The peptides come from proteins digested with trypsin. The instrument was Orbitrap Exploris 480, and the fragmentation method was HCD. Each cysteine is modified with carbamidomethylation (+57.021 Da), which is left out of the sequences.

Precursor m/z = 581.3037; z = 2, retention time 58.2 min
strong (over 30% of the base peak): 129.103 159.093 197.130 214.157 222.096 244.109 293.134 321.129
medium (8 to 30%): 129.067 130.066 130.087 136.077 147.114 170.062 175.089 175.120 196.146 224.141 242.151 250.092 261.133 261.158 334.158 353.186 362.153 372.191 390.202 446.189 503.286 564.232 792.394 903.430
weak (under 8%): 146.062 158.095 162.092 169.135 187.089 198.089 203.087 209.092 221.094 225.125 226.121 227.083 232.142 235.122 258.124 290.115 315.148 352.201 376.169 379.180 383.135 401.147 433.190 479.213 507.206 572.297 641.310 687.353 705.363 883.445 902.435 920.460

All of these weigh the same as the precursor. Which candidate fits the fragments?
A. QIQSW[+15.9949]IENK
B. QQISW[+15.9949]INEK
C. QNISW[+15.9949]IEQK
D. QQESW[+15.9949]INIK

It is A, QIQSW[+15.9949]IENK. The number of matched b and y ions is 9 for A, 6 for B, 1 for C and 1 for D.

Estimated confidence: high
Peak identities: {"y(1)-H2O+": 129.103, "y(1)-NH3+": 130.087, "y(1)+": 147.114, "Imm-W": 159.093, "a(2)+": 214.157, "b(2)-H2O+": 224.141, "b(2)-NH3+": 225.125, "b(2)+": 242.151, "y(2)+": 261.158, "b(3)-H2O+": 352.201, "y(5)++": 353.186, "y(3)-H2O+": 372.191, "y(3)+": 390.202, "y(4)+": 503.286, "precursor-H2O++": 572.297, "b(5)-H2O+": 641.310, "y(5)-H2O+": 687.353, "y(5)+": 705.363, "y(6)+": 792.394, "b(7)-H2O+": 883.445, "y(7)-H2O+": 902.435, "y(7)-NH3+": 903.430, "y(7)+": 920.460}